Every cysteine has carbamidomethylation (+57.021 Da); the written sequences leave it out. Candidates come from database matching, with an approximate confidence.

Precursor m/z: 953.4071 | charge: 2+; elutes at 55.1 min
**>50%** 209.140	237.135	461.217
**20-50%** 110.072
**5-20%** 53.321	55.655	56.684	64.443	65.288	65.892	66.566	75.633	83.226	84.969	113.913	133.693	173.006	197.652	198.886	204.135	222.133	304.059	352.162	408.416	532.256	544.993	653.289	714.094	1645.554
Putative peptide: HVDTAEWYENEAPCGK - fairly high, 90%
Modifications: only the fixed ones
Peaks accounted for: {"y2": 204.135, "y4": 461.217, "y5": 532.256, "b2": 237.135, "b3": 352.162, "b6": 653.289, "a2": 209.140, "imm H": 110.072}

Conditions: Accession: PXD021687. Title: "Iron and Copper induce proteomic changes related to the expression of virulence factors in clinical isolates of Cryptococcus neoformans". The material is from Cryptococcus neoformans VNI. Experimental condition: strain: clinical isolate 2807 (VNI); material: cytoplasmic protein extract of yeast cells; medium: minimal medium. Cleaved with trypsin. The peptides were measured on Q Exactive HF.